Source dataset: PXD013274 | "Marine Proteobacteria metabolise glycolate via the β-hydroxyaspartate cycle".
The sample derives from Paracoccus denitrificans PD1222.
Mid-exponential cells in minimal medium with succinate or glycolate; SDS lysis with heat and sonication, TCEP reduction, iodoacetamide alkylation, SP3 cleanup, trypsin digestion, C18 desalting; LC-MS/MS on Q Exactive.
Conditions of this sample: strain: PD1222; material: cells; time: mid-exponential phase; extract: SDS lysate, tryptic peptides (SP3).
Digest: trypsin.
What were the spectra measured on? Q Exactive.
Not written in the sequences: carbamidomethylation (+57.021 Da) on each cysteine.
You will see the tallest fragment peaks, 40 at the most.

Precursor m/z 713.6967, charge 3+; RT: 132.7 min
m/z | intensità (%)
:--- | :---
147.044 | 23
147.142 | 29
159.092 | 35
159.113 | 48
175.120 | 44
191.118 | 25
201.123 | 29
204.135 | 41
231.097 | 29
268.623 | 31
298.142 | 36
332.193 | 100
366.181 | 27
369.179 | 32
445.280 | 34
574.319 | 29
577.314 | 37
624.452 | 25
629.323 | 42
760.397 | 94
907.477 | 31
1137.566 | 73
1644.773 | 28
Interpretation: ESVAFLAGAGVTEFWEIGAGK (highly likely)
Mods: none | Calculated monoisotopic mass: 2138.0684 Da | Precursor mass error: -0.1 ppm | Intensity explained: 66% | Bonds covered: 7 of 20 | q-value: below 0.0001 | Protein: Malonyl CoA-acyl carrier protein transacylase (Pden_1770, A1B2X3) | Position in protein: 259-279 | Taxon: Paracoccus denitrificans | Neutral mass: 2138.068 Da
Labelled peaks:
204.135: y2
332.193: y4
445.280: y5
574.319: y6
760.397: y7
907.477: y8
1137.566: y10
298.142: b3-H2O
369.179: b4-H2O
629.323: b6-H2O
201.123: internal-VT
231.097: internal-TE
159.092: immonium W